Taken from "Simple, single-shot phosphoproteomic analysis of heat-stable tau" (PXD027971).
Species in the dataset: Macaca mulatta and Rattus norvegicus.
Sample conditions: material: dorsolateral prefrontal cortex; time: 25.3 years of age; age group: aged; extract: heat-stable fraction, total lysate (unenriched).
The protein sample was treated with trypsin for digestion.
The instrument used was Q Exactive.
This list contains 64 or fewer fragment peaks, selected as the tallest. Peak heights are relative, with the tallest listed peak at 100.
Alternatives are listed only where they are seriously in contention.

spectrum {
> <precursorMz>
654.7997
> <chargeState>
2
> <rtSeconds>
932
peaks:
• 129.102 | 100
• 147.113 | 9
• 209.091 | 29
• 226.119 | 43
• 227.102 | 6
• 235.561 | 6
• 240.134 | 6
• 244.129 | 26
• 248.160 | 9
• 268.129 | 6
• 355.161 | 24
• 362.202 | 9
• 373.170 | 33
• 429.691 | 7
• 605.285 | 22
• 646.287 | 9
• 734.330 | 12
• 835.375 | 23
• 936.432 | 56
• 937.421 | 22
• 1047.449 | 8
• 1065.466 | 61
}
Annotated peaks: 129.102 y1-H2O+; 147.113 y1+; 226.119 b2-H2O+; 227.102 b2-NH3+; 244.129 b2+; 248.160 y2+; 355.161 b3-H2O+; 362.202 y3+; 373.170 b3+; 605.285 y5+; 646.287 p-NH3++; 734.330 y6+; 835.375 y7+; 936.432 y8+; 1047.449 y9-H2O+; 1065.466 y9+
Possible sequences:
- DKETTENENTK: 99%
Explained intensity: 86%
Backbone bonds with an ion: 8 of 10
Measured neutral mass: 1307.585 Da